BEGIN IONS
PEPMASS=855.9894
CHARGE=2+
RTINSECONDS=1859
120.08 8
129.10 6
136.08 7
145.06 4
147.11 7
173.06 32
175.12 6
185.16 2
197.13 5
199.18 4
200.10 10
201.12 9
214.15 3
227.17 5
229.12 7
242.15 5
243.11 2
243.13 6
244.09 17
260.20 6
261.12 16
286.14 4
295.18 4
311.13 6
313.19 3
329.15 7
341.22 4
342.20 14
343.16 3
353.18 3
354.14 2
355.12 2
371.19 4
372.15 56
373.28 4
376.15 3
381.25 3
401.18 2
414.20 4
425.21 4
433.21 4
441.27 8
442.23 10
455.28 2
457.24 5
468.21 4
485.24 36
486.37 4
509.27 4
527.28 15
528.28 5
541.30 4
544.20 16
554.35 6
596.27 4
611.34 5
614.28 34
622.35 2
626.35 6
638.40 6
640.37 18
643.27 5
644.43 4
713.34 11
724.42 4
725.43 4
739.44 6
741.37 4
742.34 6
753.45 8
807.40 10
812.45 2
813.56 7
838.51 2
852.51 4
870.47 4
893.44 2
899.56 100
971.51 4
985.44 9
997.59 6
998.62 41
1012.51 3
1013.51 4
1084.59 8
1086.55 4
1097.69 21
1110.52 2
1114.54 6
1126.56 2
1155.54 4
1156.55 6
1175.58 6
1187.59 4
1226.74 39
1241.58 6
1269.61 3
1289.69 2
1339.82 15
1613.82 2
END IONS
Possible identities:
#1 (carb)-Q(deam)AQIEVVPSASALIIK [98%]
Calculated mass: 1709.9564 Da | Mass error: +4.6 ppm | Intensity explained: 66% | Bonds covered: 12 of 15 | Taxon: Homo sapiens | Observed mass: 1709.964 Da | Residues whose order the peaks leave open: P8-A10, S11-A12
Fragment ions: 129.10 [y1-H2O]; 145.06 [a1]; 147.11 [y1]; 173.06 [b1]; 197.13 [VP internal]; 199.18 [LI-CO internal]; 200.10 [AQ internal]; 201.12 [EV-CO internal]; 214.15 [QI-CO internal]; 227.17 [LI internal]; 229.12 [EV internal]; 242.15 [QI internal]; 243.13 [IE internal]; 244.09 [b2]; 260.20 [y2]; 313.19 [AQI internal]; 342.20 [IEV internal]; 343.16 [PSAS internal]; 353.18 [QIE-H2O internal]; 354.14 [b3-H2O]; 355.12 [b3-NH3]; 371.19 [QIE internal]; 372.15 [b3]; 373.28 [y3]; 414.20 [PSASA internal]; 441.27 [y9-H2O²⁺]; 442.23 [AQIE internal]; 457.24 [a4]; 468.21 [b4-NH3]; 485.24 [b4]; 486.37 [y4]; 527.28 [PSASAL internal]; 596.27 [b5-H2O]; 614.28 [b5]; 644.43 [y6]; 713.34 [b6]; 725.43 [y14-H2O²⁺]; 899.56 [y9]; 998.62 [y10]; 1097.69 [y11]; 1226.74 [y12]; 1339.82 [y13]

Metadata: Species of origin: Homo sapiens. The sample: run type: fraction series; strain: HEK293; material: cells; fraction: 04. Proteins were subjected to digestion with trypsin. The spectra were recorded with HCD fragmentation.